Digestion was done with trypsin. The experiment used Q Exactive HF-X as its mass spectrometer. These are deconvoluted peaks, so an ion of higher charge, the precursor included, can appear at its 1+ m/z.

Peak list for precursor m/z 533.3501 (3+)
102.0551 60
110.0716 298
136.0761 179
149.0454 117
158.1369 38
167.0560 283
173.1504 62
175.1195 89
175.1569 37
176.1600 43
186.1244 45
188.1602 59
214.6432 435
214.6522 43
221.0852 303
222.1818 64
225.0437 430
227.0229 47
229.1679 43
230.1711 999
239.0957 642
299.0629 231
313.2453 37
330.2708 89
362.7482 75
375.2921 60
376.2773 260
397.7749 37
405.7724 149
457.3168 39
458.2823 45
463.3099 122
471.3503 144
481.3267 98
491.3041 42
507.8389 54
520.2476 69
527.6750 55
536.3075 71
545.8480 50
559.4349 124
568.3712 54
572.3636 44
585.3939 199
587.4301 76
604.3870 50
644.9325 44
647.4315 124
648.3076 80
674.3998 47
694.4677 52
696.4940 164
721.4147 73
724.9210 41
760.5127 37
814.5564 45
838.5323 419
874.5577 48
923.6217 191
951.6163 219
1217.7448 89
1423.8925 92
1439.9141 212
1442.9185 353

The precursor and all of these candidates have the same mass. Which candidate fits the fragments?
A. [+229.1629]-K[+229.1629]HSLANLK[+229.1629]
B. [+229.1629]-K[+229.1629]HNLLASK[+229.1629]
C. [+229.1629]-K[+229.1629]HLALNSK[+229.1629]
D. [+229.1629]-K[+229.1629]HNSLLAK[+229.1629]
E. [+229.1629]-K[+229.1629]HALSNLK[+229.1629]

Choice B ([+229.1629]-K[+229.1629]HNLLASK[+229.1629]).

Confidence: very high, 99%
Ions assigned:
H immonium: 110.0716
whole tag: 230.1711
b2²⁺: 362.7482
y1: 376.2773
y2: 463.3099
p-NH3³⁺: 527.6750
a1: 559.4349
b6²⁺: 568.3712
b1: 587.4301
y4: 647.4315
a2: 696.4940
y5: 760.5127
b3: 838.5323
y6: 874.5577
a4: 923.6217
b4: 951.6163